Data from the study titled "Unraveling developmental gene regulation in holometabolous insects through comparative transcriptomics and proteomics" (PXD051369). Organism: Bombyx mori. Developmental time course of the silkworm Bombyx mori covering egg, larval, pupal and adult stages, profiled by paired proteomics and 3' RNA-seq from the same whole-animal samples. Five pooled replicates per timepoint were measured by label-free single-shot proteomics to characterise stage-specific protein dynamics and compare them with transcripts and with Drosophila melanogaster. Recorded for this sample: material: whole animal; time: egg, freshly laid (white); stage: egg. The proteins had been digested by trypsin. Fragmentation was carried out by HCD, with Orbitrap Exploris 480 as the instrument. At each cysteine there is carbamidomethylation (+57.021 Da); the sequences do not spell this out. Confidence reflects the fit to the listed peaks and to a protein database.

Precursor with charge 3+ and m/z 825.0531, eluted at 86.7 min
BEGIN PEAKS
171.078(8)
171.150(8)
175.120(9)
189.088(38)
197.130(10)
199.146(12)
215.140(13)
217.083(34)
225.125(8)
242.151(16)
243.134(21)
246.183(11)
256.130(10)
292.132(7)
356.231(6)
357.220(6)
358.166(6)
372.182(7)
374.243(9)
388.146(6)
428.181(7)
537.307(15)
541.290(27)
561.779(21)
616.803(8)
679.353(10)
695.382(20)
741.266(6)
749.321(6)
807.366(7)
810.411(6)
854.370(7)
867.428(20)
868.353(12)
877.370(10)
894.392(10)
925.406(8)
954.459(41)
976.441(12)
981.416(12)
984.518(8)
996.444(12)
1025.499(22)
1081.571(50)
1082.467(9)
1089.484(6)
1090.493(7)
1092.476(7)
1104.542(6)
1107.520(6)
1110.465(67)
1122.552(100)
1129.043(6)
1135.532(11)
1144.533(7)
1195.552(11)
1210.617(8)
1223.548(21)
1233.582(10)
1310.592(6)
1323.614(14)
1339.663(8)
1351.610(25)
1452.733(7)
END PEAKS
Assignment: SESGQDLEIEIQPASGDSAYQVK, carrying a sodium ion in place of a proton (+21.982 Da) at an undetermined site
Match probability: 0.90
Observed mass: 2472.137 Da
Fragment assignments:
| m/z | ion |
|---|---|
| 246.183 | y2 |
| 374.243 | y3 |
| 537.307 | y4 |
| 695.382 | y6 |
| 810.411 | y7 |
| 867.428 | y8 |
| 954.459 | y9 |
| 1025.499 | y10 |
| 1122.552 | y11 |
| 561.779 | y11^2 |
| 1129.043 | y21^2 |
| 217.083 | b2 |
| 1110.465 | b10 |
| 1223.548 | b11 |
| 1351.610 | b12 |
| 356.231 | y3-H2O |
| 357.220 | y3-NH3 |
| 1104.542 | y11-H2O |
| 1233.582 | y12-NH3 |
| 616.803 | y12-H2O^2 |
| 189.088 | a2 |
| 1082.467 | a10 |
| 1195.552 | a11 |
| 1323.614 | a12 |
| 215.140 | internal-LE-CO |
| 225.125 | internal-LE-H2O |
| 242.151 | internal-IQ |
| 243.134 | internal-LE |
| 256.130 | internal-PAS |
| 292.132 | internal-YQ |
| 358.166 | internal-DLE |
| 388.146 | internal-SGQD |
| 428.181 | internal-PASGD |